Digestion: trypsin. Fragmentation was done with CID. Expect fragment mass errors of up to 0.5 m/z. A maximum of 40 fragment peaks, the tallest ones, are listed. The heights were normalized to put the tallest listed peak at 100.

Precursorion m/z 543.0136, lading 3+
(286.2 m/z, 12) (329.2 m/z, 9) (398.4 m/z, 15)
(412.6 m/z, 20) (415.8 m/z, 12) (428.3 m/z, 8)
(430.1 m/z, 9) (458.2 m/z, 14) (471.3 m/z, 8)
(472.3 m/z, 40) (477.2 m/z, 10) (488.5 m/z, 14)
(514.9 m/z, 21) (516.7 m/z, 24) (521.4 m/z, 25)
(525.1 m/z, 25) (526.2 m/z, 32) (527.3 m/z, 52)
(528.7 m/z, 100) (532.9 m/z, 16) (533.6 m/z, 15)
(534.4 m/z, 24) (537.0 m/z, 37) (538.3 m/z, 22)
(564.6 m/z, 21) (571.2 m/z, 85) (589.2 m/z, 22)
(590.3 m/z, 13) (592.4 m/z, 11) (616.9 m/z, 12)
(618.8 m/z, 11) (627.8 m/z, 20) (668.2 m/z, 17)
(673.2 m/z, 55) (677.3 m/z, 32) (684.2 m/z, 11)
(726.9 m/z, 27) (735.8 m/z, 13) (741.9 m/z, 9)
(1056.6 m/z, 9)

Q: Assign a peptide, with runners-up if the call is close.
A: [+229.1629]-RPLSFLLPTVVR
Conf.: near certain

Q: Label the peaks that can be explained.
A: 286.2 y5++, 415.8 b5++, 472.3 b6++, 516.7 y9++, 528.7 b7++, 537.0 parent-H2O+++, 571.2 y5, 627.8 b9++, 677.3 b10++, 726.9 b11++, 1056.6 b7

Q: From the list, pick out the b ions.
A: b5, b6, b7, b9, b10 and b11.

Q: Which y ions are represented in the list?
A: y5 and y9.

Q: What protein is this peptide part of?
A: Glutathione hydrolase 7 (Ggt7, Q99JP7), residues 538 to 549.

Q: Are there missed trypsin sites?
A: No site was missed.